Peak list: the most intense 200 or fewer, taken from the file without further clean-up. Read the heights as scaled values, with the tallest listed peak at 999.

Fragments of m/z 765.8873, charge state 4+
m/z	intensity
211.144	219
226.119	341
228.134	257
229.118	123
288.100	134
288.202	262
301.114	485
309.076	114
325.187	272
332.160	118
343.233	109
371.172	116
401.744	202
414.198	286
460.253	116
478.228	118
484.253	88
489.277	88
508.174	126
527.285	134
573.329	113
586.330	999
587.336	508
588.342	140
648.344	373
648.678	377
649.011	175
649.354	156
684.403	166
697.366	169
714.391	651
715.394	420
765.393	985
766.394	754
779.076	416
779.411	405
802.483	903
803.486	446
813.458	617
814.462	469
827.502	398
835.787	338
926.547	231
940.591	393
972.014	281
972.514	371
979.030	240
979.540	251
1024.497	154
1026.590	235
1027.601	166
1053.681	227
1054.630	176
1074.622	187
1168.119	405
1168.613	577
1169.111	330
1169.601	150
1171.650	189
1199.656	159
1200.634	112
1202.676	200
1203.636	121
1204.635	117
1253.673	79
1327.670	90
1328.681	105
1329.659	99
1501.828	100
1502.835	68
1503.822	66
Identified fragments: 343.233 -> y3; 371.172 -> b3; 401.744 -> y7^2; 484.253 -> b4; 802.483 -> y7; 803.486 -> y7 isotope; 979.030 -> y18^2; 979.540 -> y18^2 isotope; 1202.676 -> y11
Proposed sequence: SPWLEGSEMSPQVETSIEGTIPFSKPVK
Reliability: tentative
Alternative assignments: none close

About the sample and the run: Source organism: Mus musculus. Recorded for this sample: material: nuclear extract; extract: GFP-trap immunoprecipitate. Protease used: trypsin. Instrument: Q Exactive HF-X (fragmentation by HCD).